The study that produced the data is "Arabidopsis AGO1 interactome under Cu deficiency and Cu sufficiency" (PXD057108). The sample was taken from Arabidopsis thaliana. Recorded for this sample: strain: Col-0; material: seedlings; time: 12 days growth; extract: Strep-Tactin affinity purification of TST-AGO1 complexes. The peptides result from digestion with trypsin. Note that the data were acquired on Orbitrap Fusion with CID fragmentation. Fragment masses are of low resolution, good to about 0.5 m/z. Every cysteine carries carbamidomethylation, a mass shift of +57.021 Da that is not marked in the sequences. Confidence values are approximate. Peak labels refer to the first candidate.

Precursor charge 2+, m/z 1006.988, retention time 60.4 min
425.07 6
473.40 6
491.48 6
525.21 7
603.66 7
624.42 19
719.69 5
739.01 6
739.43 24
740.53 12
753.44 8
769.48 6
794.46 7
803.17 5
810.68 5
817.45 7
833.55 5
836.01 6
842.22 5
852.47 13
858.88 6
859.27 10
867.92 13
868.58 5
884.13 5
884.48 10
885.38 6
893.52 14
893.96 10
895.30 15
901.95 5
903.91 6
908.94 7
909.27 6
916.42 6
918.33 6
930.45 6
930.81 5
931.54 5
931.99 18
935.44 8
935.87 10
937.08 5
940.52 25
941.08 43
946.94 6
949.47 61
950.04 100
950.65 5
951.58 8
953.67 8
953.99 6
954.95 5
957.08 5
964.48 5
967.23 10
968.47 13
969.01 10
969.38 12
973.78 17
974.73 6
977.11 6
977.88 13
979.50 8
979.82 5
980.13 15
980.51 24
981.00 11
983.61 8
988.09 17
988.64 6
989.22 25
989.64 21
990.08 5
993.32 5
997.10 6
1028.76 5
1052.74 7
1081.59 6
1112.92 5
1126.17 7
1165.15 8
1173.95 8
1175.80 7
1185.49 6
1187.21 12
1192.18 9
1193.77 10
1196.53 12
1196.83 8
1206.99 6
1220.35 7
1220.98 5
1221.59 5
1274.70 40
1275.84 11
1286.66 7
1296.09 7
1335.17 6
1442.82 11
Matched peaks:
y6: 739.43
y7: 852.47
y8: 980.51
y10: 1196.53
y17^2: 950.04
b5: 473.40
b9: 817.45
b13: 1274.70
b17^2: 867.92
b18^2: 949.47
y6 13C: 740.53
b13 13C: 1275.84
Call: GGPNFGSTVSEKIPTDFYP, probability 99%
Chemical formula: C92H133N21O30
Intensity explained: 30%
Bond coverage: 8 of 18
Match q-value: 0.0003
Protein match: NADH dehydrogenase [ubiquinone] 1 alpha subcomplex subunit 9, mitochondrial (At2g20360, Q9SK66)
Position in protein: 384-402
Neutral mass: 2011.961 Da